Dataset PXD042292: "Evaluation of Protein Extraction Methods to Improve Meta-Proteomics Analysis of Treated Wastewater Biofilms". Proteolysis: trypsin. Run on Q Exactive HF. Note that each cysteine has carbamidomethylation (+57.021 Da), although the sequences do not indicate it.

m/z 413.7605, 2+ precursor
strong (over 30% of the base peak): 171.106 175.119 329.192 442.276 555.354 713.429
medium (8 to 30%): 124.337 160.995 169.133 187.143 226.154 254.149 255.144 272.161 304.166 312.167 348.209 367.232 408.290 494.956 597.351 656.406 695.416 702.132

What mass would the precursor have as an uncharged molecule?
825.506 Da, where the mass equals 2 times (m/z − 1.00728).

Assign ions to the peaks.
y1: 175.119
b3-H2O: 254.149
y2-NH3: 255.144
b3: 272.161
y3-NH3: 312.167
y3: 329.192
y7-H2O 2+: 348.209
b4-H2O: 367.232
y4: 442.276
b6: 555.354
y6: 656.406
y7-H2O: 695.416
y7: 713.429

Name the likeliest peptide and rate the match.
LGTILGPR (confidence 99%)

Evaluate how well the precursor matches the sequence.
Compared with the calculated m/z (413.7609), the error amounts to -1.0 ppm.

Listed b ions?
b3 and b6.